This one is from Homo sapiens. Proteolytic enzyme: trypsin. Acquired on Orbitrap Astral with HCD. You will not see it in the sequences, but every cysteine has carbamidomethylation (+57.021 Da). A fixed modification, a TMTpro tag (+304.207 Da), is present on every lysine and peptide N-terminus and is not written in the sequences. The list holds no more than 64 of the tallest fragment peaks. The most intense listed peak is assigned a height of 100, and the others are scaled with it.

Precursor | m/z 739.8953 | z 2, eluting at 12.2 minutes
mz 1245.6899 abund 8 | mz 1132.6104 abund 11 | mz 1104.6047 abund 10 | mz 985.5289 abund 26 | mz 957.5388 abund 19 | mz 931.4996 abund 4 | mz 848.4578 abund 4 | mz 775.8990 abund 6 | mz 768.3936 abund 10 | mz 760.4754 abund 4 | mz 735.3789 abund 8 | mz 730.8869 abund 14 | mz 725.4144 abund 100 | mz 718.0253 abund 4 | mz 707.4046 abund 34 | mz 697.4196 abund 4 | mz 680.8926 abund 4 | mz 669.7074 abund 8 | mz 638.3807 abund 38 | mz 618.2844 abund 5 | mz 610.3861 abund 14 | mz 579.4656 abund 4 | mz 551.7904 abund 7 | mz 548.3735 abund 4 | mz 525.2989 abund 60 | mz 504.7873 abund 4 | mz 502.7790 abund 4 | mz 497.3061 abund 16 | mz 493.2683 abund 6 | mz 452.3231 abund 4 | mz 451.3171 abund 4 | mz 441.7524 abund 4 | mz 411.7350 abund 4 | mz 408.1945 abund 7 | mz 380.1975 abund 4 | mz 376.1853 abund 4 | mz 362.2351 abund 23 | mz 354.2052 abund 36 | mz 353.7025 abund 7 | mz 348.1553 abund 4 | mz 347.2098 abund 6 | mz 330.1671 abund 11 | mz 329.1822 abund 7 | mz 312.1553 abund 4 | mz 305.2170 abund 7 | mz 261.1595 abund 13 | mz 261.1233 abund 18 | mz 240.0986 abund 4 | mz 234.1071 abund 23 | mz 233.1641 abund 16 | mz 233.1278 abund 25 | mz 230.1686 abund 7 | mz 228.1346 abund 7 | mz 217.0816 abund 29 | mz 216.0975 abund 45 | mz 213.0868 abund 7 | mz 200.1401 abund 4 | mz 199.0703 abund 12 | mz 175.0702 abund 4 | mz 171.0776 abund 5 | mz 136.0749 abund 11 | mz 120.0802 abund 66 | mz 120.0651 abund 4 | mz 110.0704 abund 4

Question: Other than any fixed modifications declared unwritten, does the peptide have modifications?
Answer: The answer is no.

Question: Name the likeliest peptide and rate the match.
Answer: GYISPYFINT [99%]

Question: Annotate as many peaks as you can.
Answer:
ion	m/z
y1	120.0651
y2	234.1071
b1	362.2351
b2	525.2989
b3	638.3807
b4	725.4144
b6	985.5289
b8	1245.6899
y2-H2O	216.0975
y2-NH3	217.0816
y3-H2O	329.1822
y3-NH3	330.1671
b4-H2O	707.4046
a2	497.3061
a3	610.3861
a4	697.4196
a6	957.5388
parent-H2O(2+)	730.8869
IN-CO internal	200.1401
IN internal	228.1346
PY-CO internal	233.1278
FI-CO internal	233.1641
PY internal	261.1233
FI internal	261.1595
SPY internal	348.1553
imm. F	120.0802
imm. Y	136.0749

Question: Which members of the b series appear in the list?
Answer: b1, b2, b3, b4, b6 and b8.